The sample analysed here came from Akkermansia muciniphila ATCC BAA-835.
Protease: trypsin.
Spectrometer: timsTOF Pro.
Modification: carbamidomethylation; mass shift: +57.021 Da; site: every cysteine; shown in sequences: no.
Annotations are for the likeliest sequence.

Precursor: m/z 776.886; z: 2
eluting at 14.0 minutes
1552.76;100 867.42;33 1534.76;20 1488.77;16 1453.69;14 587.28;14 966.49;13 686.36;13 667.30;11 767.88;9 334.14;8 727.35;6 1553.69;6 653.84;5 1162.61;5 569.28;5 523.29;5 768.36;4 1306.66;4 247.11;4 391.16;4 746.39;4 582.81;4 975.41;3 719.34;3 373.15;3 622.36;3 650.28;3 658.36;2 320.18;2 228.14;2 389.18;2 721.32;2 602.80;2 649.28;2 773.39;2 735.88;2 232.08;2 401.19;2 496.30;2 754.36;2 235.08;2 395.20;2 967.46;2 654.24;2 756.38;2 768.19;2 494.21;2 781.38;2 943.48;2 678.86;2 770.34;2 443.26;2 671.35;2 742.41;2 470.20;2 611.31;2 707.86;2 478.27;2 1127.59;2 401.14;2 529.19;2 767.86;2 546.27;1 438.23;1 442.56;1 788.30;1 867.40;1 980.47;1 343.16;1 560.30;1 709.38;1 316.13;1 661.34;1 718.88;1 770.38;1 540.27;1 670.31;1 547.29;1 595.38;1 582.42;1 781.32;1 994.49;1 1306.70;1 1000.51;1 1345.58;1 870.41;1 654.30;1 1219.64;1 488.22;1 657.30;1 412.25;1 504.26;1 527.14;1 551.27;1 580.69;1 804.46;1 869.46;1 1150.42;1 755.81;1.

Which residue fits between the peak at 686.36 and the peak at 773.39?
The peaks are 87.03 apart, matching serine (S) with residue mass 87.03.

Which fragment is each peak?
y3+ (438.23); y5+ (667.30); y7+ (867.42); y8+ (966.49); y10+ (1162.61); y11+ (1219.64); y12+ (1306.66); y12++ (653.84); y13+ (1453.69); y13++ (727.35); b2+ (247.11); b3+ (334.14); b4+ (391.16); b5+ (488.22); b6+ (587.28); b7+ (686.36); b8+ (773.39); b10+ (1000.51); y5-H2O+ (649.28); y5-NH3+ (650.28); b3-H2O+ (316.13); b4-H2O+ (373.15); b5-H2O+ (470.20); b6-CH4SO+ (523.29); b6-H2O+ (569.28); b7-CH4SO+ (622.36); b8-CH4SO+ (709.38); parent-H2O++ (767.88); parent-NH3++ (768.36); parent+ (1552.76); int(IND) (343.16)

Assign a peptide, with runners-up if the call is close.
VM(+15.99)SGPVVSINDQYK
Posterior probability: 0.99

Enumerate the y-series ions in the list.
y3, y5, y7, y8, y10, y11, y12 and y13.

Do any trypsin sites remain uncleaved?
No missed cleavages.

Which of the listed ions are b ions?
b2, b3, b4, b5, b6, b7, b8 and b10.

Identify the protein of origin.
2-alkenal reductase (Amuc_0669, B2UPX1), residues 38 to 51.